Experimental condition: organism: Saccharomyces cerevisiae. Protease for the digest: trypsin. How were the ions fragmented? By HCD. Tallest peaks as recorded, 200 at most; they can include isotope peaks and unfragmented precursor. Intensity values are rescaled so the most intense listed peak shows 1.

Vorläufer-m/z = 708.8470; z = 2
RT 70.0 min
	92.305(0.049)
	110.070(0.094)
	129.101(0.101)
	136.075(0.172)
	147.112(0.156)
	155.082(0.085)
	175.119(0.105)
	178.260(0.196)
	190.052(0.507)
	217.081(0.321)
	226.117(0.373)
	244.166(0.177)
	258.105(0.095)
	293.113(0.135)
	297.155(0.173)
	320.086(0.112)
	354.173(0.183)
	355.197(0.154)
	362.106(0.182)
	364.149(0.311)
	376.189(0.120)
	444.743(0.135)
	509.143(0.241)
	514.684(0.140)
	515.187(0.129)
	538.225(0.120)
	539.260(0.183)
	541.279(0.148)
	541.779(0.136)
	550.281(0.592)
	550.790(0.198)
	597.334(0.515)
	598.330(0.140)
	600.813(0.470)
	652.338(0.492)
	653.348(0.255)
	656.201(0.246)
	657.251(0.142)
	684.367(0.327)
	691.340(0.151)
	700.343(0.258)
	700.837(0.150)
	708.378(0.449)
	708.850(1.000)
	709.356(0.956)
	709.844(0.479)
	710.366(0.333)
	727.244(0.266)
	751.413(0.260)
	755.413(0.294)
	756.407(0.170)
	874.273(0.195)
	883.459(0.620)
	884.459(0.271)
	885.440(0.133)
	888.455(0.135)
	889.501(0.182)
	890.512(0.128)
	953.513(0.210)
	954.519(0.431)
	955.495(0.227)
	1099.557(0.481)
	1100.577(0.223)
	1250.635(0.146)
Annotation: y9^2+ at 550.281, y5 at 652.338, y9 at 1099.557, y10^2+ at 600.813, b2 at 217.081, y6 at 751.413, p-NH3^2+ at 700.343, y4 at 539.260, Y immonium at 136.075, y9-H2O^2+ at 541.279, y9-H2O^2+ M+1 at 541.779, y7 at 888.455, y7^2+ at 444.743, y3 at 376.189, y1 at 175.119, H immonium at 110.070
Sequence: SETPNHVLYSNR
Probability correct: 0.99
Calculated mass: 1415.6793 Da | Error: +0.1 ppm | Intensity explained: 25% | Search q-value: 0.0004 | Observed mass: 1415.679 Da | Residues whose order the peaks leave open: S1-E2, P4-N5, S10-N11